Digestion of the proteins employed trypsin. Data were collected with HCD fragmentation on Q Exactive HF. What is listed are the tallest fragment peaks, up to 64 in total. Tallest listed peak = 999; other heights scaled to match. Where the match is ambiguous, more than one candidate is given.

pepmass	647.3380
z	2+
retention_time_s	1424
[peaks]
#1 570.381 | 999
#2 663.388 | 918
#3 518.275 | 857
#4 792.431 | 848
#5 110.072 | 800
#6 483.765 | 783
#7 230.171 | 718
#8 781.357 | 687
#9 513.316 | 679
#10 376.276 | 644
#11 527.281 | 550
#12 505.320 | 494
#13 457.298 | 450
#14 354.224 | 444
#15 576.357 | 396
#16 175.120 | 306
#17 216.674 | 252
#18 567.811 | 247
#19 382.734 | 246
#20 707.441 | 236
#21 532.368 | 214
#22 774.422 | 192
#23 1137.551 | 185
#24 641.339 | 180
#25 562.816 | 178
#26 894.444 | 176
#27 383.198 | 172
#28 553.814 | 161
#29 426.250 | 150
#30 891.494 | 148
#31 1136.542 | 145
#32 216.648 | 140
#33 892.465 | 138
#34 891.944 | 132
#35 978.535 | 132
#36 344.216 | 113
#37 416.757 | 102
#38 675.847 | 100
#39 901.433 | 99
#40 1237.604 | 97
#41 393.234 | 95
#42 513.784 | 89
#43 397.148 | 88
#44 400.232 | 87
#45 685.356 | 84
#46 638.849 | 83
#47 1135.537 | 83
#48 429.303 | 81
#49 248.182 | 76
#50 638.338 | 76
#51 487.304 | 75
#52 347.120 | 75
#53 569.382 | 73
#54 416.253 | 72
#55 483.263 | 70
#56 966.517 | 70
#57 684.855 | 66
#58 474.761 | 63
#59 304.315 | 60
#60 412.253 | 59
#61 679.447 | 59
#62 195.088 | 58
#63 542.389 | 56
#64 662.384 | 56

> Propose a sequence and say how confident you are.
* [TMT6plex]-YSEGDLPGAR, 0.99

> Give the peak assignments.
  175.120 y1
  230.171 tag ion
  393.234 b1
  400.232 y4
  513.316 y5
  638.338 prec-H2O 2+
  781.357 b5
  894.444 b6
  901.433 y9

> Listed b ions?
b1, b5 and b6.

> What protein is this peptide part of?
Intraflagellar transport protein 70B (Ift70b, B2RYD6), residues 123 to 132; it is shared, with other genes numbering 3.

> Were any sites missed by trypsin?
Count: 0.